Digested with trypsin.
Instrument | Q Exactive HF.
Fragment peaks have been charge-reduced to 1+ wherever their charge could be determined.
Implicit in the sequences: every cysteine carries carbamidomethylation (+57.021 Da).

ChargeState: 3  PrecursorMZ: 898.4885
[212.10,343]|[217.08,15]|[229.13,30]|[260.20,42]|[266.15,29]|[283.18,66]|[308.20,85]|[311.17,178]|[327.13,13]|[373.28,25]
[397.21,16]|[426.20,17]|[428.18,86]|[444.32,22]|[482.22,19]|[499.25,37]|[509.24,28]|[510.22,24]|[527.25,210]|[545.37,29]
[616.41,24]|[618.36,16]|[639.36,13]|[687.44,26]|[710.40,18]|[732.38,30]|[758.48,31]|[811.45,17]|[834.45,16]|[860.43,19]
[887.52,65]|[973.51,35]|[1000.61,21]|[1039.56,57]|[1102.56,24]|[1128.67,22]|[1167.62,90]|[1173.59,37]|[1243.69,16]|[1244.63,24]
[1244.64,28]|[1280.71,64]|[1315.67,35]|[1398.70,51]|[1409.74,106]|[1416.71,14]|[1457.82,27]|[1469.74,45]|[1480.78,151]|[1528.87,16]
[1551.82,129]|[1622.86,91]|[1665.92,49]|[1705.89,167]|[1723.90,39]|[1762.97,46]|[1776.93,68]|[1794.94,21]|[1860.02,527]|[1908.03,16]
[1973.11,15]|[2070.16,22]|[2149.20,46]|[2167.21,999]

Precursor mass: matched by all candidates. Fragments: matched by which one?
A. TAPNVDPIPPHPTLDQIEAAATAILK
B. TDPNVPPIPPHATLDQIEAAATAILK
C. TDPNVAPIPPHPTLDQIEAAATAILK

Final answer: B, TDPNVPPIPPHATLDQIEAAATAILK. Matched ions (b and y): 12 for A, 22 for B and 16 for C.

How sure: firm, 99%
Fragment annotation:
mz,ion
2167.21,y21
1860.02,y18
212.10,int PN
527.25,b5
311.17,int PNV
428.18,b4
308.20,int PPI
887.52,y9
1665.92,y16
1762.97,y17
2149.20,y21-H2O
260.20,y2
499.25,a5
758.48,y8
545.37,y5
509.24,b5-H2O
1457.82,y14
687.44,y7
373.28,y3
616.41,y6
510.22,b5-NH3
444.32,y4
1128.67,y11
2070.16,y20
1000.61,y10
426.20,int DPNV
1528.87,y15
1243.69,y12
618.36,int PNVPPI
1973.11,y19
217.08,b2
327.13,int DPN
639.36,int PPIPPH